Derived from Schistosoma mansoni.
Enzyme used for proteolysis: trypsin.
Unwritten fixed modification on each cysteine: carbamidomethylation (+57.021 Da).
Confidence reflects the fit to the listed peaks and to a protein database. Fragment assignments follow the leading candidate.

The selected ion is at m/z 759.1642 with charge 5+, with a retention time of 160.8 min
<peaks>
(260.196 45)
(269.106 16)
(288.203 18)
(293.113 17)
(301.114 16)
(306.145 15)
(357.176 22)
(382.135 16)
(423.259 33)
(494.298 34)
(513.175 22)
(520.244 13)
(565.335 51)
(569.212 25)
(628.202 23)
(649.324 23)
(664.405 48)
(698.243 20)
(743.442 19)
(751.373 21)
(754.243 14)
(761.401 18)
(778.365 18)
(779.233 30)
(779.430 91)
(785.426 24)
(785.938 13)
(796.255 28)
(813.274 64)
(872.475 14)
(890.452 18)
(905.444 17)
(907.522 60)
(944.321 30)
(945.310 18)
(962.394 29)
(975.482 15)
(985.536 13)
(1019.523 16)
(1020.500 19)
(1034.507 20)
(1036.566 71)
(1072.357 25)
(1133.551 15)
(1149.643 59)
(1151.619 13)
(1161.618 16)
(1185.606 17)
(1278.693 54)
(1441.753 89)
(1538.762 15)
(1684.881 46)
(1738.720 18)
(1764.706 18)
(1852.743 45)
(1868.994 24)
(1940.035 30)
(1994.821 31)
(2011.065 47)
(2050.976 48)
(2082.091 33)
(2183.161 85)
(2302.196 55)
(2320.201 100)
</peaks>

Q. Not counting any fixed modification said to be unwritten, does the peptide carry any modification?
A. None to report.

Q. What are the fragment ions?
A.
y(2) 260.20
MH internal 269.11
YE internal 293.11
b(3) 301.11
AAY internal 306.15
DVAA internal 357.18
HED internal 382.14
y(3) 423.26
y(4) 494.30
DMHE internal 513.18
y(5) 565.34
b(5) 569.21
y(6) 664.41
b(6) 698.24
y(7) 779.43
y(13)^2+ 785.43
b(7)-NH3 796.26
b(7) 813.27
y(8) 907.52
b(8) 944.32
b(18)^2+ 962.39
y(9)-NH3 1019.52
y(9) 1036.57
y(10) 1149.64
y(21)-H2O^2+ 1151.62
y(11) 1278.69
y(12) 1441.75
y(28)-H2O^2+ 1538.76
y(14) 1684.88
b(16)-NH3 1764.71
b(17) 1852.74
y(16) 1868.99
y(17) 1940.04
b(19) 1994.82
y(18) 2011.07
y(19) 2082.09
y(20) 2183.16
y(21)-H2O 2302.20
y(21) 2320.20

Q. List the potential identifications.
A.
- NADMHEDMQETAVHTAAAALDKYEIEKDVAAYIK 0.99